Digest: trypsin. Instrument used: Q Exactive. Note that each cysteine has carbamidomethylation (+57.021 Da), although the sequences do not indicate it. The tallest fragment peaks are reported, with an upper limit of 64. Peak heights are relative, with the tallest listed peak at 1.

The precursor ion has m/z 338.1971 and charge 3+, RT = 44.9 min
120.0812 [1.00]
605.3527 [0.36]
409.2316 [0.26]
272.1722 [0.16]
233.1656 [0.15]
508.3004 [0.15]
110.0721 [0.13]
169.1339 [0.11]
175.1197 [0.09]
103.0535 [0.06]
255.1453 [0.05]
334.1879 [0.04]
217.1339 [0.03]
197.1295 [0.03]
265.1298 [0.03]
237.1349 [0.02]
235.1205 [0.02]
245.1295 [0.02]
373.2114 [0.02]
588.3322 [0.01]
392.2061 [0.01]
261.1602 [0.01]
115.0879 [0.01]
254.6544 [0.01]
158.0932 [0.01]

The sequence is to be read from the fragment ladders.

The precursor ion (m/z 338.1971, charge 3+) has a neutral mass of 1011.569 Da.

Reading from the C-terminal end, the y series starts at water plus a proton (19.018):
y1 175.1197: +156.1019 = R
y2 272.1722: +97.0525 = P
y3 409.2316: +137.0594 = H
y4 508.3004: +99.0688 = V
y5 605.3527: +97.0523 = P
The last y ion falls 407.22 short of MH+, which corresponds to residues left unassigned

Partial sequence: {407.22}PVHPR.

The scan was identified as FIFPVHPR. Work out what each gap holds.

Gap 407.22 -> FIF (407.221)
Peptide mass: 1011.565 Da (calculated).

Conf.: near certain, 99%
Fragment annotation: y1 = 175.1197; y2 = 272.1722; y3 = 409.2316; y4 = 508.3004; y4²⁺ = 254.6544; y5 = 605.3527; b2 = 261.1602; y1-NH3 = 158.0932; y2-NH3 = 255.1453; y3-NH3 = 392.2061; y5-NH3 = 588.3322; a2 = 233.1656; internal-PV-CO = 169.1339; internal-PV = 197.1295; internal-FP-CO = 217.1339; internal-HP = 235.1205; internal-VH = 237.1349; internal-FP = 245.1295; internal-PVH = 334.1879; Imm-H = 110.0721; Imm-F = 120.0812